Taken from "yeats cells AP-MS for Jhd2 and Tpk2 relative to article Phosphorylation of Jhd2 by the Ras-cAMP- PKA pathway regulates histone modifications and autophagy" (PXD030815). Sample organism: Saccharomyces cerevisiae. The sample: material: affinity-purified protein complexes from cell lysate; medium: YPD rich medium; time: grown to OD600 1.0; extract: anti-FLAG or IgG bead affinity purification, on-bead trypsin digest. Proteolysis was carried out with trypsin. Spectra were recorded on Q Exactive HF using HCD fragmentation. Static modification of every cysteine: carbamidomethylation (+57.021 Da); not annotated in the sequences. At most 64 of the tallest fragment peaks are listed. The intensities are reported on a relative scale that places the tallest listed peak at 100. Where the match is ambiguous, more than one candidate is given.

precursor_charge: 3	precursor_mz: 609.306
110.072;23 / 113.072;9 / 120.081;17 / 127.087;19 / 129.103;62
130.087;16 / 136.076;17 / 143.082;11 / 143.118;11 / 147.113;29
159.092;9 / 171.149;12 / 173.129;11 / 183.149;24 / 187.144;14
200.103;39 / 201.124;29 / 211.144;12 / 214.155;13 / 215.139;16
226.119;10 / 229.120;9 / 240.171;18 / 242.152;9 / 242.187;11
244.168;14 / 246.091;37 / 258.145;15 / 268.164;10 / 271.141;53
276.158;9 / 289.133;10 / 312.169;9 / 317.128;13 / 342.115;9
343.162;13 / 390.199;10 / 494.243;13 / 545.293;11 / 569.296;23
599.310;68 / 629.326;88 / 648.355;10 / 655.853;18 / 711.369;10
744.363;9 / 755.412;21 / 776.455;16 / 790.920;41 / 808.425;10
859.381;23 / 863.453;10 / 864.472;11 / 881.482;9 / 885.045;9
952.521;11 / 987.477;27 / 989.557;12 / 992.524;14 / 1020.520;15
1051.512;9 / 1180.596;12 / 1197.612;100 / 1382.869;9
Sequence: GGMAAQIPIKDDPAANEK (firm)
Modified residues: none | Elemental formula: C77H128N22O27S | Calculated monoisotopic mass: 1824.9040 Da | Bonds covered: 9 of 17 | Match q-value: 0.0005 | Species: Saccharomyces cerevisiae | Residues whose order the peaks leave open: G1-M3, A5-Q6, I7-I9, P13-A15
Ions assigned:
y(1)-H2O 129.103
y(1)-NH3 130.087
internal AA 143.082
y(1) 147.113
internal IP-CO 183.149
internal AQ 200.103
internal IP 211.144
internal QI-CO 214.155
internal QI 242.152
internal IK 242.187
b(3) 246.091
y(2)-H2O 258.145
internal AAQ 271.141
y(2) 276.158
a(4) 289.133
b(4) 317.128
y(3) 390.199
y(9)(2+) 494.243
internal PIKDD 569.296
y(6) 629.326
y(12)(2+) 655.853
y(13)-NH3(2+) 711.369
y(15)(2+) 790.920
y(8) 859.381
y(9) 987.477
y(11)-NH3 1180.596